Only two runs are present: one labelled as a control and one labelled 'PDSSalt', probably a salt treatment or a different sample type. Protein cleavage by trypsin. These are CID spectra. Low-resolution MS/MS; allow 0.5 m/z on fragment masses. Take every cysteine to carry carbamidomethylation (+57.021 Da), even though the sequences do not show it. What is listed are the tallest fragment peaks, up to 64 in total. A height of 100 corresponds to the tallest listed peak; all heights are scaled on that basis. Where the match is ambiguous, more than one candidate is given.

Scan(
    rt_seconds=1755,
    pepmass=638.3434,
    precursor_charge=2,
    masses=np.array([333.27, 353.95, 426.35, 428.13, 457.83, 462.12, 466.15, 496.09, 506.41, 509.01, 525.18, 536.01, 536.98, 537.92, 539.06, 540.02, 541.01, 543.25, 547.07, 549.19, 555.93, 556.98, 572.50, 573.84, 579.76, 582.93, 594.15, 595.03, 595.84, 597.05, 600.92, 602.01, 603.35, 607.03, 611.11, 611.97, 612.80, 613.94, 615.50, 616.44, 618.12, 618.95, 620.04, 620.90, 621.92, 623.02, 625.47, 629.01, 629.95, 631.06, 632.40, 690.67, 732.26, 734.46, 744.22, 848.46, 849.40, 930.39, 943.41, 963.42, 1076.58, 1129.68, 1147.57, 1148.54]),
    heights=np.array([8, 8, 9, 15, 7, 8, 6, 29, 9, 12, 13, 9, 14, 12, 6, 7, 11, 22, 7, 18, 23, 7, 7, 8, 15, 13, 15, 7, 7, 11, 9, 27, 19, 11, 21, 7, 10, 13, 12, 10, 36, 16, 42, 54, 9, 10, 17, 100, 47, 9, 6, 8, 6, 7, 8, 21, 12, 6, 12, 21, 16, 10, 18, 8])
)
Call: KALDTEGIDSVK (prob. 99%)
Molecular formula: C54H94N14O21 | Calculated mass: 1274.6718 Da | Share of listed intensity explained: 32% | Precursor neutral mass: 1274.672 Da | Order taken from the database: T5-E6, G7-D9, S10-V11
Peak identities:
333.27,y3
428.13,b4
543.25,y5-H2O
618.12,y6
618.95,y6 M+1
629.01,parent-H2O(2+)
848.46,y8
849.40,y8 M+1
943.41,b9
963.42,y9
1076.58,y10
1129.68,b11
1147.57,y11
1148.54,y11 M+1